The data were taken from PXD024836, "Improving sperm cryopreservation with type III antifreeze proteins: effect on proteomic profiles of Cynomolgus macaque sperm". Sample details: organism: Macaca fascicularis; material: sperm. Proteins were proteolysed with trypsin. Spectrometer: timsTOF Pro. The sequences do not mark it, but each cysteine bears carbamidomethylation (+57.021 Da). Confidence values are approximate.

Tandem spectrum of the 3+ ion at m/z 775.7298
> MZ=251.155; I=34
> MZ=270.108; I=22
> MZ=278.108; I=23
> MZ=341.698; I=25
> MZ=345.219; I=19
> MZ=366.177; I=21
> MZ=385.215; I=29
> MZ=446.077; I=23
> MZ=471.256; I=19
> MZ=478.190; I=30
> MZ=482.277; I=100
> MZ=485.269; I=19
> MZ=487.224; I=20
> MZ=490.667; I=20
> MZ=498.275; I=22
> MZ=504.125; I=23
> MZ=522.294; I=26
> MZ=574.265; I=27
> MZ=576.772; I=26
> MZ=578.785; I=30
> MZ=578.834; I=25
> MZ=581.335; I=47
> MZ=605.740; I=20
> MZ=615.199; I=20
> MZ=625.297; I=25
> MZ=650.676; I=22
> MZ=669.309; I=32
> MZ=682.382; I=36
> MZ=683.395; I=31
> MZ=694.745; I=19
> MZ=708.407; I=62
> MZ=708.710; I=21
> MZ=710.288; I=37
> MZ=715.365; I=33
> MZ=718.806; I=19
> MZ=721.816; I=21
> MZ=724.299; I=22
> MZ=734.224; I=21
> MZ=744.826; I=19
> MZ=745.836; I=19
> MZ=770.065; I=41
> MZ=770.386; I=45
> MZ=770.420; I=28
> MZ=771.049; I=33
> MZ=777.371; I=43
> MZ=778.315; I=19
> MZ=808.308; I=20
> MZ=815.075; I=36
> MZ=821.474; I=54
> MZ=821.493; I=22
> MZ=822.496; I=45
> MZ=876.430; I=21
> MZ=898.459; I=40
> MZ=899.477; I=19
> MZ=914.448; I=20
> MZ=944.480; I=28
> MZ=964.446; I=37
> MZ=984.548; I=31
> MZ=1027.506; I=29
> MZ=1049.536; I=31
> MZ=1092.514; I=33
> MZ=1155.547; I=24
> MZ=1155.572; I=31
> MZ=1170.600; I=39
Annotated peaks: y3 345.219, y4 482.277, y5 581.335, y6 682.382, y6++ 341.698, y7++ 385.215, y8 898.459, y9 1027.506, y10 1155.572, y16++ 914.448, y18++ 1049.536, b4 498.275, b6 708.407, b7 821.493, b8 984.548, b10 1170.600, b13-NH3++ 770.386, p-NH3+++ 770.065, internal-YGEQ 478.190
Shortlist:
1. NLNRPILYGEQEESTVHIGR, very strong, 99%
Molecular formula: C100H161N31O33
Matched intensity: 37%
Cleavages seen: 13 of 19
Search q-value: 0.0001
Observed mass: 2324.168 Da
Peptide ends: one end was not made by the enzyme